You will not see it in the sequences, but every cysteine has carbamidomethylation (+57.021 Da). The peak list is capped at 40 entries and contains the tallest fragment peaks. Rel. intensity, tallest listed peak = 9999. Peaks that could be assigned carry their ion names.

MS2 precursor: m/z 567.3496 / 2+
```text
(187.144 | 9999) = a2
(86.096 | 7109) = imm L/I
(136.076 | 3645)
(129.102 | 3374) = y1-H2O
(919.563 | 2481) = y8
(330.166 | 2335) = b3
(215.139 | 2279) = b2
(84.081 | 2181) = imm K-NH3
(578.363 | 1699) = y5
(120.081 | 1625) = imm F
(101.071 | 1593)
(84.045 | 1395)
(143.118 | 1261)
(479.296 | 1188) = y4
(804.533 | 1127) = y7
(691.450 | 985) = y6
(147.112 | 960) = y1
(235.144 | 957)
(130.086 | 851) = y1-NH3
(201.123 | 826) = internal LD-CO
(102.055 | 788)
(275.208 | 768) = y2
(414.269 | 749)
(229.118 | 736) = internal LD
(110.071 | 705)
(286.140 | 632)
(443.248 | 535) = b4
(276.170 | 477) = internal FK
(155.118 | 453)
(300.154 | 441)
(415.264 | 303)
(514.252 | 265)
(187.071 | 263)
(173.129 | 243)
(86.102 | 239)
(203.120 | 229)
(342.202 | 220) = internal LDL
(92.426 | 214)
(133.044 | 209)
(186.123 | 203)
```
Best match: TLDLIVGFKK
Est. probability: 99%
Modified residues: none | Formula: C54H92N12O14 | Calculated mass: 1132.6856 Da | Share of listed intensity explained: 74% | Precursor neutral mass: 1132.685 Da | Order not shown by the fragments: T1-L2, G7-F8

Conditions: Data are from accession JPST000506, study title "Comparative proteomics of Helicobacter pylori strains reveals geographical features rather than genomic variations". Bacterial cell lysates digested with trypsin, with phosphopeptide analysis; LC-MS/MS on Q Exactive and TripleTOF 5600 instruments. Peptides were generated by digestion with trypsin.